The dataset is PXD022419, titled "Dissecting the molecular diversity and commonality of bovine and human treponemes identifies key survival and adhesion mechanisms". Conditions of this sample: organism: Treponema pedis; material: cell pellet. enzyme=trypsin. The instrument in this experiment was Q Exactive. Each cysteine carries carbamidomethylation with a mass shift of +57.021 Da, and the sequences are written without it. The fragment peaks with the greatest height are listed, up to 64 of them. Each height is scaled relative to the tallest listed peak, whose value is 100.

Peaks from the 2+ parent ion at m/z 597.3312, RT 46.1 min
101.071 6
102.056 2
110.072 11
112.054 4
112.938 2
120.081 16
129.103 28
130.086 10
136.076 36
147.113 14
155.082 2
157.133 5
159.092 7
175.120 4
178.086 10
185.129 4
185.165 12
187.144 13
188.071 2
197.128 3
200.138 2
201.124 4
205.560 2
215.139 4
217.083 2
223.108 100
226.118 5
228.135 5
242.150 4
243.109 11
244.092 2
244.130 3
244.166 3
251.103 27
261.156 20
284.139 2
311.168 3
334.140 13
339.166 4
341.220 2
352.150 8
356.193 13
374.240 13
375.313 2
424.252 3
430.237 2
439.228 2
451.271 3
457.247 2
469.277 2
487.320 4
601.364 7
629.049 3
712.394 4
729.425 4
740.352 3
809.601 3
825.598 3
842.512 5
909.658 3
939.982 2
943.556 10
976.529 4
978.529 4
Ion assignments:
m/z 223.108: a2
m/z 136.076: Y immonium
m/z 129.103: y1-18
m/z 251.103: b2
m/z 261.156: y2
m/z 147.113: y1
m/z 187.144: int. TL-28
m/z 334.140: b3-18
m/z 374.240: y3
m/z 356.193: int. LQN
m/z 243.109: int. QN
m/z 943.556: y8
m/z 130.086: y1-17
m/z 352.150: b3
m/z 601.364: y5
m/z 101.071: Q immonium
m/z 842.512: y7
m/z 228.135: int. NI
m/z 215.139: int. TL
m/z 487.320: y4
m/z 242.150: int. LQ
m/z 729.425: y6
m/z 712.394: y6-17
m/z 244.130: y2-17
m/z 197.128: int. TL-18
m/z 469.277: int. LQNI
m/z 341.220: int. NIL
m/z 200.138: int. NI-28
Peptide matches:
1. SYTLQNILNK	99%
Modifications: none | Monoisotopic mass: 1192.6452 Da | Matched intensity: 72% | Bonds covered: 8 of 9 | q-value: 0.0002 | Source protein: RRF2 family protein (TPE_0905, S6A3B0) | Position in protein: 138-147 | Observed mass: 1192.648 Da | Stretches of unproven order: S1-Y2